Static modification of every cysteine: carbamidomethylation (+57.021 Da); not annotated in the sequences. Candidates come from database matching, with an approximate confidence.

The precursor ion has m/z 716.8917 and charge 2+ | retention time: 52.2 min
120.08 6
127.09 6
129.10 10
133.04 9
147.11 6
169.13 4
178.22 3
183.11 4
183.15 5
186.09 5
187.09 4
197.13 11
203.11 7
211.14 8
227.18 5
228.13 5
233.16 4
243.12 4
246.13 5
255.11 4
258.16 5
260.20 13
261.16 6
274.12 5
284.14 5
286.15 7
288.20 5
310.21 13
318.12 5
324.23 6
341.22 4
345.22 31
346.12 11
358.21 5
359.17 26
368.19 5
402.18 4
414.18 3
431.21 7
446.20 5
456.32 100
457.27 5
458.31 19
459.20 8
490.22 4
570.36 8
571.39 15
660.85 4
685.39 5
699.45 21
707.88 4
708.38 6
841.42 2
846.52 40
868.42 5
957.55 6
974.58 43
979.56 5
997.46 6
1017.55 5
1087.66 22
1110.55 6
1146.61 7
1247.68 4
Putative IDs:
* GGACLQFQLLGRL 0.99
Modifications: only the fixed ones
Calculated monoisotopic mass: 1431.7657 Da
Precursor mass error: +2.2 ppm
Intensity explained: 42%
Specificity: one end was not made by the enzyme
Order not fixed by the main ion series: G1-A3, R12-L13
Assignments:
120.08 6 imm F
127.09 6 ?
129.10 10 ?
133.04 9 imm C(cam)
147.11 6 ?
169.13 4 ?
178.22 3 ?
183.11 4 ?
183.15 5 ?
186.09 5 b3
187.09 4 ?
197.13 11 ?
203.11 7 ?
211.14 8 ?
227.18 5 ?
228.13 5 ?
233.16 4 ?
243.12 4 ?
246.13 5 ?
255.11 4 ?
258.16 5 ?
260.20 13 ?
261.16 6 ?
274.12 5 ?
284.14 5 ?
286.15 7 ?
288.20 5 y2
310.21 13 ?
318.12 5 a4
324.23 6 ?
341.22 4 ?
345.22 31 y3
346.12 11 b4
358.21 5 ?
359.17 26 ?
368.19 5 ?
402.18 4 int CLQ
414.18 3 ?
431.21 7 a5
446.20 5 ?
456.32 100 ?
457.27 5 ?
458.31 19 y4
459.20 8 b5
490.22 4 ?
570.36 8 ?
571.39 15 y5
660.85 4 ?
685.39 5 ?
699.45 21 y6
707.88 4 ?
708.38 6 prec-NH3^2
841.42 2 ?
846.52 40 y7
868.42 5 ?
957.55 6 y8-NH3
974.58 43 y8
979.56 5 ?
997.46 6 ?
1017.55 5 ?
1087.66 22 y9
1110.55 6 ?
1146.61 7 ?
1247.68 4 y10

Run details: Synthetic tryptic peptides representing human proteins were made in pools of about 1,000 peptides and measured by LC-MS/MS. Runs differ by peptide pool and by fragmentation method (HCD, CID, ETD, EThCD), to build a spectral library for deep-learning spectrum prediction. Experimental condition: run type: standard; material: synthetic tryptic peptide pool. The peptide ions were fragmented by HCD; the mass spectrometer was Orbitrap Fusion ETD. Origin: chemical peptide synthesis.